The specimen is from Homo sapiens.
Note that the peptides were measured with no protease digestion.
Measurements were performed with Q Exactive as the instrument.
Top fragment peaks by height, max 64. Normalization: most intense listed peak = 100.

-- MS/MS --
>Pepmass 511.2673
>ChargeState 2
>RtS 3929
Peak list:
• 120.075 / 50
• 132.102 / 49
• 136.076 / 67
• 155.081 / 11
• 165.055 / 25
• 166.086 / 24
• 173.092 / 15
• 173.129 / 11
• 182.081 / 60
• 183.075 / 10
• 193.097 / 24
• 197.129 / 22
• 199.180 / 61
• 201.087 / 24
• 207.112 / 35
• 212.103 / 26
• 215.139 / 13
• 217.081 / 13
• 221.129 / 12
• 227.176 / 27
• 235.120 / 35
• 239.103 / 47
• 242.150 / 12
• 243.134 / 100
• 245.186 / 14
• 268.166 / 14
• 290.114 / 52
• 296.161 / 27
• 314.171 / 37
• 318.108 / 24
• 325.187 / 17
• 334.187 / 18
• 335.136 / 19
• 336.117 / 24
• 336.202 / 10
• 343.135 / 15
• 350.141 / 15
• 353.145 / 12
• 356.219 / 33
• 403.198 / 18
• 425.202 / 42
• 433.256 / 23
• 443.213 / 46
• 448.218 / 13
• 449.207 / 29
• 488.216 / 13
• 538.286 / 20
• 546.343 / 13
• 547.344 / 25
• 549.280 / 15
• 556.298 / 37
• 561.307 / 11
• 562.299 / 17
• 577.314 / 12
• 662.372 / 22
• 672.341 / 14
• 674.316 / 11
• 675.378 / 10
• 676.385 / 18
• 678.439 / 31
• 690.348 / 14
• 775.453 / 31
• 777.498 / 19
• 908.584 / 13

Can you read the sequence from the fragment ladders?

Precursor at m/z 511.2673 and 2+, hence neutral mass 1020.520 Da.

y ions, from the C-terminus, starting at water plus a proton (19.018):
y1 182.081: +163.063 = Y
y2 239.103: +57.022 = G
y3 353.145: +114.042 = N
From the last y ion to the whole peptide (MH+): 668.38 = an unassigned stretch

b series, N-terminal residue first, counted from a proton (1.007):
b2 201.087: +200.080 = possibly A + E, or C + P (order not shown)
b3 314.171: +113.084 = L/I
b4 443.213: +129.042 = E
b5 556.298: +113.085 = L/I

From b 556.298, y 353.145 and the neutral mass: 113.09 = L/I

The steps fix (200.080 Da)LELLNGY, where a mass stands for residues that they leave open. I and L are not distinguished.

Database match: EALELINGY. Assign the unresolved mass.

200.080 = EA (calculated 200.080)
Its calculated mass is 1020.513 Da, and the precursor gives 1020.520.

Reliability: firm, 99%
Ions assigned: 136.076 imm Y, 173.092 a2, 182.081 y1, 183.075 b2-H2O, 201.087 b2, 239.103 y2, 296.161 b3-H2O, 314.171 b3, 335.136 y3-H2O, 336.117 y3-NH3, 353.145 y3, 356.219 internal LEL, 425.202 b4-H2O, 443.213 b4, 448.218 y4-H2O, 449.207 y4-NH3, 538.286 b5-H2O, 556.298 b5, 690.348 y6-H2O